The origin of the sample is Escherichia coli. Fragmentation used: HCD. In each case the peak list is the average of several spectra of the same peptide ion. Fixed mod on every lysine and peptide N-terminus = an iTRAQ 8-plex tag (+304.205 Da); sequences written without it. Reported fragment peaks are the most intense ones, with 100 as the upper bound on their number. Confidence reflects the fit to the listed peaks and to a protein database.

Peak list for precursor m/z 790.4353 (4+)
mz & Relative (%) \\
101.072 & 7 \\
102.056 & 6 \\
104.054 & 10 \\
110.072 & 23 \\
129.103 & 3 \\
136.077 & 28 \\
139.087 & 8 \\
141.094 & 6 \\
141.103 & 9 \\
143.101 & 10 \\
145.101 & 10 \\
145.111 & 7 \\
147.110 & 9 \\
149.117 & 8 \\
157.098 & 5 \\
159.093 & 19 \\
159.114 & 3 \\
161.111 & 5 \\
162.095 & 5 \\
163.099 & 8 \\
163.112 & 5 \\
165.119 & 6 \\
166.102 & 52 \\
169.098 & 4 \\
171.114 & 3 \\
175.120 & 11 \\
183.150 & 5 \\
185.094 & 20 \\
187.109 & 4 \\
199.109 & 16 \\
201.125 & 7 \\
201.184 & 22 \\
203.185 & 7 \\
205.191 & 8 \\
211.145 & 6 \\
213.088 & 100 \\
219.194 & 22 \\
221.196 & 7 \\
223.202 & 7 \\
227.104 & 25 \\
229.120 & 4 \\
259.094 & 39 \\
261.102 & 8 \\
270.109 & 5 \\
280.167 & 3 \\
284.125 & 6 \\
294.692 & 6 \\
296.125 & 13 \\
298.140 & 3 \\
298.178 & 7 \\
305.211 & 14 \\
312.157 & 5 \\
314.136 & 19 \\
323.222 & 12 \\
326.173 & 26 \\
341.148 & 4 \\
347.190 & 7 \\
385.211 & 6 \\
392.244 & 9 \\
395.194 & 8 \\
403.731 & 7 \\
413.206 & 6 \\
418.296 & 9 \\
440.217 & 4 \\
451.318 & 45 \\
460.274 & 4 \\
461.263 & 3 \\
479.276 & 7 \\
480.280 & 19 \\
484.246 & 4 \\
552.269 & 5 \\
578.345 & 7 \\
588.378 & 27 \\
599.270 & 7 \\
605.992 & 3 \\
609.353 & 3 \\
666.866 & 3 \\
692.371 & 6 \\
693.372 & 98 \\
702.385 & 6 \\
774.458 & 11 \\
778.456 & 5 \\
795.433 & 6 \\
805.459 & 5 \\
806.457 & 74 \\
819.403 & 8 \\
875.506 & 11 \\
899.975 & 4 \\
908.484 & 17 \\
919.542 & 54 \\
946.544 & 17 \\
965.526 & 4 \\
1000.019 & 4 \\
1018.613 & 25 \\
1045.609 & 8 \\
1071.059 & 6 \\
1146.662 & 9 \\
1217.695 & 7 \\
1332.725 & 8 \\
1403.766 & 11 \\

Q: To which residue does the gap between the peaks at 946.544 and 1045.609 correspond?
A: Spacing 99.065 -> valine (V), residue mass 99.068.

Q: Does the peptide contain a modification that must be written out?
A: The answer is no.

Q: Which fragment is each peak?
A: [(451.318, "y1"), (588.378, "y2"), (294.692, "y2++"), (774.458, "y3"), (875.506, "y4"), (946.544, "y5"), (1045.609, "y6"), (1146.662, "y7"), (1217.695, "y8"), (609.353, "y8++"), (1332.725, "y9"), (666.866, "y9++"), (1403.766, "y10"), (702.385, "y10++"), (795.433, "y12++"), (908.484, "y14++"), (605.992, "y14+++"), (1071.059, "y17++"), (392.244, "b1"), (479.276, "b2"), (578.345, "b3"), (693.372, "b4"), (806.457, "b5"), (919.542, "b6"), (1018.613, "b7"), (899.975, "y14-NH3++"), (461.263, "b2-H2O"), (778.456, "a5"), (159.114, "SV-CO internal"), (169.098, "SV-H2O internal"), (171.114, "VA internal"), (183.150, "LP-CO internal"), (185.094, "PD-CO internal"), (187.109, "SV internal"), (199.109, "PE-CO internal"), (201.125, "TV internal"), (211.145, "LP internal"), (213.088, "PD internal"), (227.104, "PE internal"), (229.120, "DI internal"), (296.125, "PES-H2O internal"), (312.157, "VPD internal"), (314.136, "PES internal"), (326.173, "PDL internal"), (413.206, "PESV internal"), (484.246, "PESVA internal"), (552.269, "PDLPE internal"), (599.270, "PESVAD internal"), (102.056, "imm. E"), (110.072, "imm. H"), (159.093, "imm. W"), (305.211, "tag ion")]

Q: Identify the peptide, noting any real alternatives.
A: SSVDILVPDLPESVADATVATWHK
Conf.: high